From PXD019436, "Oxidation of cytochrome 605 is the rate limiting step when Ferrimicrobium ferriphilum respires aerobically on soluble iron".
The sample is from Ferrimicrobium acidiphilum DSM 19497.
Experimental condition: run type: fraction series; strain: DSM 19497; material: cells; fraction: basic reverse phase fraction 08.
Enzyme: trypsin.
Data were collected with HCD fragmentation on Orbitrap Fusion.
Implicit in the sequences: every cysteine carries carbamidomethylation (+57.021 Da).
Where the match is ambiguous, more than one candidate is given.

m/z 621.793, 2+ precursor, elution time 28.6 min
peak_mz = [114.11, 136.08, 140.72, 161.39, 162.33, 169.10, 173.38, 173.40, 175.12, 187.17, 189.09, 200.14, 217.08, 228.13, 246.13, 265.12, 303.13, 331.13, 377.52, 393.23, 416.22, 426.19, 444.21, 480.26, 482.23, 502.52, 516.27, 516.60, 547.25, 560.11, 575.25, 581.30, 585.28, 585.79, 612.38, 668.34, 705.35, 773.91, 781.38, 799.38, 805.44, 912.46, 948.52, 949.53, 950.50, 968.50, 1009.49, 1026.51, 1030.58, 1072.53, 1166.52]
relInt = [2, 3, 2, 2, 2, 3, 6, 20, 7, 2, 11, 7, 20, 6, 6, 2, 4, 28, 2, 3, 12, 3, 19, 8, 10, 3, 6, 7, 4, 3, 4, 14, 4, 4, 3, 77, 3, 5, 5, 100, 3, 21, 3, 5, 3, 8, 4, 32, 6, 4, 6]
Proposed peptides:
  SENLMSTSFAR [0.99]
Formula: C51H83N15O19S
Monoisotopic mass: 1241.5710 Da
Bond coverage: 8 of 10
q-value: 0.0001
From protein: Carbon monoxide dehydrogenase large chain (cutL2, A0A0D8FV27)
Location: 293-303
Taxon: Ferrimicrobium acidiphilum
Observed mass: 1241.571 Da
Order taken from the database: S1-E2, F9-A10
Fragment matches: 175.12 [y1 +R], 393.23 [y3 +FA], 480.26 [y4 +S], 581.30 [y5 +T], 668.34 [y6 +S], 799.38 [y7 +M], 912.46 [y8 +L], 1026.51 [y9 +N], 217.08 [b2 +SE], 331.13 [b3 +N], 444.21 [b4 +L], 575.25 [b5 +M], 781.38 [y7-H2O], 1009.49 [y9-NH3], 189.09 [a2], 303.13 [a3], 416.22 [a4], 547.25 [a5], 200.14 [internal NL-CO], 228.13 [internal NL]